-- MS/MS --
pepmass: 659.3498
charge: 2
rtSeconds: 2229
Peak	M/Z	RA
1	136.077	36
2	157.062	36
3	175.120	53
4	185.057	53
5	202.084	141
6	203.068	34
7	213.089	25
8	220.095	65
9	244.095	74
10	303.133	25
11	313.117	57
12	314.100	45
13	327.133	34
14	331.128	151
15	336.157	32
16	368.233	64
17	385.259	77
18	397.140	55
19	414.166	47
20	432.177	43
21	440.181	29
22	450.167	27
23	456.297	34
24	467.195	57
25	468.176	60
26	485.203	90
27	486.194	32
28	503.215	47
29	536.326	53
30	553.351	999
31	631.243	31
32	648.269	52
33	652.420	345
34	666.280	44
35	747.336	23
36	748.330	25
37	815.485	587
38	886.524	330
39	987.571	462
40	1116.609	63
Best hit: SNQ[Deamidated]TAYVPAPLR
Confidence in the match: confident
Other candidates: -
Theoretical neutral mass: 1316.6725 Da | Precursor error: +9.5 ppm | Explained intensity: 89% | Bonds covered: 9 of 11 | Observed mass: 1316.685 Da | Residues whose order the peaks leave open: S1-N2, P10-L11
Marked peaks: 175.120 y1 | 385.259 y3 | 456.297 y4 | 553.351 y5 | 652.420 y6 | 815.485 y7 | 886.524 y8 | 987.571 y9 | 1116.609 y10 | 202.084 b2 | 331.128 b3 | 432.177 b4 | 503.215 b5 | 666.280 b6 | 368.233 y3-NH3 | 536.326 y5-NH3 | 185.057 b2-NH3 | 313.117 b3-H2O | 314.100 b3-NH3 | 414.166 b4-H2O | 485.203 b5-H2O | 648.269 b6-H2O | 747.336 b7-H2O | 303.133 a3 | 244.095 int. NQ[Deamidated] | 336.157 int. TAY | 136.077 Imm-Y

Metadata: Source species: Homo sapiens. The proteins underwent trypsin digestion. The experiment used HCD for fragmentation.